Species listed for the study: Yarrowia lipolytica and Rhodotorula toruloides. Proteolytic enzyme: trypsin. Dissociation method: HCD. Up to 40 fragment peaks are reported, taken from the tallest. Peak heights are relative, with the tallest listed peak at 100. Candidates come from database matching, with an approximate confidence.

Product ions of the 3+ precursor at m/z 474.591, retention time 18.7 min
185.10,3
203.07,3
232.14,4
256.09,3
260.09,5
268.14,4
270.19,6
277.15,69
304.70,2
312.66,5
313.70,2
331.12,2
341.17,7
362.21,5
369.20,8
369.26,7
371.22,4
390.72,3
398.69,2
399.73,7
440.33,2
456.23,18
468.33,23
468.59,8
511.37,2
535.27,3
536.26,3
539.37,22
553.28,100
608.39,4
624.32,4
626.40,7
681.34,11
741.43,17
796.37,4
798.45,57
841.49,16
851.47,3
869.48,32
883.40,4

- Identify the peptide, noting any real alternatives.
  {"RVLVASDGAPSHGR": "firm"}

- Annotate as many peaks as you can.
  232.14,y2
369.20,y3
185.10,y3^2+
456.23,y4
553.28,y5
277.15,y5^2+
624.32,y6
312.66,y6^2+
681.34,y7
341.17,y7^2+
796.37,y8
398.69,y8^2+
883.40,y9
369.26,b3
468.33,b4
539.37,b5
270.19,b5^2+
626.40,b6
313.70,b6^2+
741.43,b7
371.22,b7^2+
798.45,b8
399.73,b8^2+
869.48,b9
535.27,y5-H2O
536.26,y5-NH3
268.14,y5-H2O^2+
608.39,b6-H2O
304.70,b6-H2O^2+
362.21,b7-H2O^2+
390.72,b8-H2O^2+
851.47,b9-H2O
440.33,a4
511.37,a5
841.49,a9
468.59,p-H2O^3+
203.07,int(SD)
260.09,int(SDG)
331.12,int(ASDG)

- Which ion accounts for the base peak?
  m/z 553.28 corresponds to y5, i.e. the last 5 residues (PSHGR), charge 1+.

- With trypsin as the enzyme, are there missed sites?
  The peptide has 1, after R1.

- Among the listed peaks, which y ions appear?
  y2, y3, y4, y5, y6, y7, y8 and y9.

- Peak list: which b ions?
  b3, b4, b5, b6, b7, b8 and b9.